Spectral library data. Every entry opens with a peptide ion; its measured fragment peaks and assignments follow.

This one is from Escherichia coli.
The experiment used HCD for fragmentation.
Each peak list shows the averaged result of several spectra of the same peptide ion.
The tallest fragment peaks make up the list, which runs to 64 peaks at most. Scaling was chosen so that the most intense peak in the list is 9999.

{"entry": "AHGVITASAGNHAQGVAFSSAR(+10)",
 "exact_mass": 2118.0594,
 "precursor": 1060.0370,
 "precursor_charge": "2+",
 "peak_list": {"90.095": 1737, "92.564": 870, "101.071": [899, "imm(Q)"], "110.071": [4099, "imm(H)"], "129.102": 854, "136.087": 852, "137.116": 1857, "155.081": 701, "166.061": 762, "167.093": [836, "internal HG-CO"], "167.103": 662, "169.133": 691, "175.119": 1023, "181.108": [1737, "a2+"], "185.127": [7323, "y1+"], "192.077": 1955, "195.087": [890, "internal HG"], "197.128": 663, "200.102": [1510, "internal AQ"], "209.103": [6684, "b2+"], "266.124": [9999, "b3+"], "276.165": 666, "294.155": [900, "internal HGV"], "302.160": 799, "322.150": 727, "330.155": 726, "337.198": [2457, "a4+"], "365.193": [5429, "b4+"], "430.228": [1033, "y4+"], "450.280": [651, "a5+"], "478.277": [2052, "b5+"], "577.295": [644, "y5+"], "602.331": 1883, "648.330": [1869, "y6+"], "650.360": [617, "b7+"], "653.871": 1581, "662.876": 693, "667.367": 659, "676.380": 4475, "684.885": 744, "685.386": 3383, "722.403": 991, "750.386": 2346, "804.423": [2153, "y8+"], "906.454": 634, "932.482": [1610, "y9+"], "977.015": 878, "1003.519": [1959, "y10+"], "1028.557": 1035, "1042.551": 817, "1051.064": 1059, "1140.600": 861, "1141.573": 752, "1169.564": 657, "1185.636": 814, "1311.641": [1506, "y13+"], "1382.673": [648, "y14+"], "1383.673": [657, "y14+ 13C"], "1469.694": 1079, "1470.708": 1584, "1534.761": 994, "1540.741": [1300, "y16+"], "1641.797": [1346, "y17+"], "1754.876": [1268, "y18+"]}}
Probability: 0.99

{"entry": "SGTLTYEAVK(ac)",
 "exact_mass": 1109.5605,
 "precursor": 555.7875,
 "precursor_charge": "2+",
 "peak_list": {"110.072": 2815, "117.066": [1313, "a2+"], "120.081": 2137, "129.102": 9999, "130.086": 5078, "136.076": [3598, "imm(Y)"], "145.061": [2832, "b2+"], "147.113": 4707, "159.077": [1538, "internal GT"], "166.086": 6025, "169.133": 2422, "171.113": [3020, "y1-H2O+"], "175.119": 4372, "183.113": 1523, "187.071": 1317, "187.144": 5307, "189.123": [7138, "y1+"], "197.129": 1855, "200.103": 5322, "201.123": 2790, "218.114": [1938, "a3+"], "228.098": [5688, "b3-H2O+"], "246.109": [9301, "b3+"], "246.155": 2380, "265.118": [1598, "internal TY"], "270.181": [1448, "y2-H2O+"], "288.192": [2201, "y2+"], "289.119": 1553, "313.187": 6640, "341.181": [2466, "b4-H2O+"], "341.219": [2600, "y3-H2O+"], "364.151": [2245, "internal YEA"], "375.200": 1599, "394.163": [1603, "internal TYE"], "424.224": 1847, "442.229": [1560, "b5-H2O+"], "453.235": 2258, "465.198": [3278, "internal TYEA"], "466.252": 1692, "470.262": [2433, "y4-H2O+"], "474.755": [7299, "y8-H2O++"], "503.267": [1798, "y9-H2O++"], "504.240": 3686, "546.781": [2417, "precursor-H2O++"], "547.273": [1461, "precursor-NH3++"], "597.279": 1824, "617.326": 1731, "628.339": 1406, "632.817": 1677, "633.323": [6816, "y5-H2O+"], "650.361": 1400, "651.344": 1440, "668.317": 2274, "704.355": 3264, "710.856": 1341, "734.371": [9125, "y6-H2O+"], "752.382": [6933, "y6+"], "784.371": 1345, "790.423": 1385, "847.458": [3403, "y7-H2O+"], "850.385": 1802, "865.461": [1318, "y7+"], "1022.440": 1793, "1037.453": 1330}}
Probability: 0.99

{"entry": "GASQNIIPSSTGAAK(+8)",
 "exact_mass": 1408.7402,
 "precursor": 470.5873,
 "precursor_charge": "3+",
 "peak_list": {"90.095": 7182, "91.055": 1406, "93.045": 643, "101.071": [3117, "a2+"], "102.055": 2529, "104.053": 715, "110.072": 9999, "115.087": 933, "120.081": 5722, "127.087": 2213, "129.066": [1730, "b2+"], "129.102": 5307, "130.086": 1483, "136.076": 7870, "137.103": 2107, "137.116": [5512, "y1-H2O+"], "141.102": 1522, "143.118": 2479, "147.113": 1360, "155.081": 1366, "155.127": [2226, "y1+"], "157.097": 928, "158.093": 644, "159.091": 1243, "167.082": 818, "167.093": 1903, "167.104": 642, "169.097": 989, "171.113": 1130, "173.092": 646, "173.128": 901, "175.119": 2531, "181.061": 985, "183.113": 1339, "183.149": 759, "185.092": 862, "185.127": 2790, "185.165": 1863, "186.124": 2033, "197.128": 850, "198.087": [784, "b3-H2O+"], "200.139": 1434, "201.123": 1451, "209.103": 766, "212.148": 829, "215.139": 1087, "216.098": [2408, "b3+"], "226.164": [1117, "y2+"], "228.098": 647, "228.134": 1324, "243.109": 1003, "254.114": 751, "330.141": 1194, "354.222": [987, "y4+"], "423.160": 814, "443.227": 654, "455.271": [693, "y5+"], "482.248": 1466, "536.247": 965, "542.303": [1067, "y6+"], "554.255": [1041, "b6-NH3+"], "629.334": [1712, "y7+"], "634.314": 652, "726.388": [4438, "y8+"]}}
Probability: 0.99

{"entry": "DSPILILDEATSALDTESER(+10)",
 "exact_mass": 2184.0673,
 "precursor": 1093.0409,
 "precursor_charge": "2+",
 "peak_list": {"90.095": 4138, "101.071": 3977, "102.055": [2046, "imm(E)"], "110.071": 5971, "120.081": 7289, "129.102": 6103, "130.065": 1819, "136.075": 8720, "137.116": 4238, "141.102": 2029, "143.118": 1954, "147.112": 2330, "155.081": 3022, "157.133": 1627, "159.091": 4179, "169.097": 2571, "169.133": 2695, "171.112": 2536, "173.128": 1739, "175.118": 2876, "181.097": 1882, "183.112": 2405, "183.149": 9999, "185.092": 1849, "185.127": [6279, "y1+"], "186.123": 2030, "187.071": 1621, "187.107": 2235, "197.128": 4790, "199.107": 1886, "199.180": 2617, "201.087": 2143, "201.123": 3733, "211.144": 9809, "213.087": 3100, "215.139": 3210, "216.097": 2069, "226.118": 3391, "227.102": 1972, "228.134": 1651, "229.118": 2313, "242.149": 1665, "243.133": 2333, "244.092": 2019, "254.149": 1798, "282.108": [4023, "b3-H2O+"], "284.124": 3340, "286.139": 1755, "298.175": 1827, "300.118": [4184, "b3+"], "310.212": 1671, "312.154": 1782, "324.227": 4416, "342.128": 1678, "385.208": [2519, "a4+"], "401.199": [2292, "y3+"], "413.202": [5556, "b4+"], "526.286": [3955, "b5+"], "631.290": [5746, "y5+"], "746.317": [1594, "y6+"], "1017.468": [1604, "y9+"], "1118.516": [1731, "y10+"], "1189.552": [1672, "y11+"], "1546.705": [1601, "y14+"]}}
Probability: 0.99